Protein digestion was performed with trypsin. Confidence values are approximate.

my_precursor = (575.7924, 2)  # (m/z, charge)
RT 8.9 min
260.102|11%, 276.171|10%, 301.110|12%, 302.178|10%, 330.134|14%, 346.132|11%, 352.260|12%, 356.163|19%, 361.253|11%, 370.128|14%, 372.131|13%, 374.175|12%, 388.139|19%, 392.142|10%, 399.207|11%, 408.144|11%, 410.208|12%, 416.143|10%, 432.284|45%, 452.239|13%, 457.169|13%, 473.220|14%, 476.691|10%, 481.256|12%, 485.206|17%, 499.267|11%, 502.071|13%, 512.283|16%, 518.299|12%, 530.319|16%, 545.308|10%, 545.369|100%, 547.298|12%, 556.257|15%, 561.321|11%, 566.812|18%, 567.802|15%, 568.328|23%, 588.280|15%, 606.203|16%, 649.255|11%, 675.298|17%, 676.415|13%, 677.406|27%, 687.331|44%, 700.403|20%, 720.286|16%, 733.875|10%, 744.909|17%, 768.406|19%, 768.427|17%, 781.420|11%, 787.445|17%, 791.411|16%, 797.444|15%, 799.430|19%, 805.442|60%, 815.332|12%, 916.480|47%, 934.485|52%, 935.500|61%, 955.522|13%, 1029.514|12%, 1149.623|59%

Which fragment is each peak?
ion	m/z
y4	432.28
y5	545.37
y6	676.42
y7	805.44
y8	934.49
b5	606.20
y7-H2O	787.45
y8-H2O	916.48
EML-H2O internal	356.16
EML internal	374.18

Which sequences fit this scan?
SEEEMLAITK
Probability correct: 99%

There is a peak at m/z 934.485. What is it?
Peak at m/z 934.485, assigned y8: the last 8 residues (EEMLAITK), charge 1+.